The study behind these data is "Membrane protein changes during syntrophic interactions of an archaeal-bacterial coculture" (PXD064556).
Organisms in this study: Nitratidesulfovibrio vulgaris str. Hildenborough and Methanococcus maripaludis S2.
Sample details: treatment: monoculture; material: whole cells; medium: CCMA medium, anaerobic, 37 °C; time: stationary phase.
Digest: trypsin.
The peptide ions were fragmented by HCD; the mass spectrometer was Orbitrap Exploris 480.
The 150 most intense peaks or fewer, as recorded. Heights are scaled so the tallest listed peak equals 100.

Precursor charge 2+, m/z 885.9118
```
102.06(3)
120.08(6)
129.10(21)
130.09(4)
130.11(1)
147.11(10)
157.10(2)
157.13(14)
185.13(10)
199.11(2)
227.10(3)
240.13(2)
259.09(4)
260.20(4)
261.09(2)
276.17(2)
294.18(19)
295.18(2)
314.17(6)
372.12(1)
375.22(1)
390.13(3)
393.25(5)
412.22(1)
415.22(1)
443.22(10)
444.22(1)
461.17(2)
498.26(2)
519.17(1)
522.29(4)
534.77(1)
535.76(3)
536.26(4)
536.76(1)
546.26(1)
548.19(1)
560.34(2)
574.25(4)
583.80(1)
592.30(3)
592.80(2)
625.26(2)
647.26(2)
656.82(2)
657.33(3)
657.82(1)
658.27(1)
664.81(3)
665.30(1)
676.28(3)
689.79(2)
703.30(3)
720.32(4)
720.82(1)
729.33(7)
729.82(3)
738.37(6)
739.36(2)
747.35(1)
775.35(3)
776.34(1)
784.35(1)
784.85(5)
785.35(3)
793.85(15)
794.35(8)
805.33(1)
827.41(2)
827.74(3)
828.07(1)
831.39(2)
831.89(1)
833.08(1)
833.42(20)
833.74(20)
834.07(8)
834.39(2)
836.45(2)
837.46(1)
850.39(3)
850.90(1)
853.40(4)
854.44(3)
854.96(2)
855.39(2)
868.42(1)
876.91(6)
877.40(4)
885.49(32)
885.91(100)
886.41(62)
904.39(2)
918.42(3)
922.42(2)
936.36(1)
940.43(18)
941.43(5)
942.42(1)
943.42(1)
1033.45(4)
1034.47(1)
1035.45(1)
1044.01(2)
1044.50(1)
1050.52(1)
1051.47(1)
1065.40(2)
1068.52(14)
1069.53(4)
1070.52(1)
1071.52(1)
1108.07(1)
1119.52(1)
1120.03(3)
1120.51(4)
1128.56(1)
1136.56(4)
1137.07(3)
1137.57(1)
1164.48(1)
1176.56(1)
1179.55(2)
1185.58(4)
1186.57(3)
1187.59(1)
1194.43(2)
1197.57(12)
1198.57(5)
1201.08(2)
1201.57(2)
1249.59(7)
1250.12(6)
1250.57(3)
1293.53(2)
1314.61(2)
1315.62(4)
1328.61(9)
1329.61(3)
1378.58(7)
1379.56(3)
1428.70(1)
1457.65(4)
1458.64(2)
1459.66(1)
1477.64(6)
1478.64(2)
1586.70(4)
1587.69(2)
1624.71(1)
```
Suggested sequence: AIEEMEKSDSEEVFK
Match probability: 0.99
Modified residues: none; Elemental formula: C75H119N17O30S; Monoisotopic mass: 1769.8029 Da; Intensity explained: 59%; Backbone bonds with an ion: 13 of 14; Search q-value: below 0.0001; From protein: Prefoldin subunit beta (pfdB, Q6M0M5); Residues: 41-55; Precursor neutral mass: 1769.809 Da; Order taken from the database: S10-E11
Fragment annotation: 102.06 is immonium E | 120.08 is immonium F | 129.10 is y1-H2O | 130.09 is y1-NH3 | 130.11 is y1-H2O isotope | 147.11 is y1 | 157.13 is a2 | 185.13 is b2 | 259.09 is int EE | 261.09 is int EM | 276.17 is y2-H2O | 294.18 is y2 | 295.18 is y2 isotope | 314.17 is b3 | 372.12 is int EEM-H2O | 390.13 is int EEM | 393.25 is y3 | 415.22 is a4 | 443.22 is b4 | 444.22 is b4 isotope | 522.29 is y4 | 534.77 is y9++ | 546.26 is a5 | 574.25 is b5 | 625.26 is b11++ | 664.81 is y11++ | 689.79 is b12++ | 703.30 is b6 | 720.32 is y12-H2O++ | 720.82 is y12-H2O++ isotope | 729.33 is y12++ | 729.82 is y12++ isotope | 738.37 is y6 | 784.85 is y13-H2O++ | 785.35 is y13-H2O++ isotope | 793.85 is y13++ | 794.35 is y13++ isotope | 831.39 is b7 | 850.39 is y14++ | 850.90 is y14++ isotope | 853.40 is y7 | 876.91 is p-H2O++ | 885.91 is p++ | 918.42 is b8 | 922.42 is y8-H2O | 940.43 is y8 | 941.43 is y8 isotope | 1033.45 is b9 | 1034.47 is b9 isotope | 1050.52 is y9-H2O | 1068.52 is y9 | 1069.53 is y9 isotope | 1070.52 is y9 2nd isotope | 1071.52 is y9 3rd isotope | 1179.55 is y10-H2O | 1197.57 is y10 | 1198.57 is y10 isotope | 1328.61 is y11 | 1329.61 is y11 isotope | 1378.58 is b12 | 1457.65 is y12 | 1458.64 is y12 isotope | 1459.66 is y12 2nd isotope | 1477.64 is b13 | 1478.64 is b13 isotope | 1586.70 is y13 | 1587.69 is y13 isotope | 1624.71 is b14
Probable co-eluting peptide: GVPEGKENEASKIEGYEFEGKDLK/3 at m/z 885.11, with 157.10 is b2 | 260.20 is y2 | 375.22 is y3 | 560.34 is y5 | 836.45 is y7 | 1128.56 is y9 | 1185.58 is y10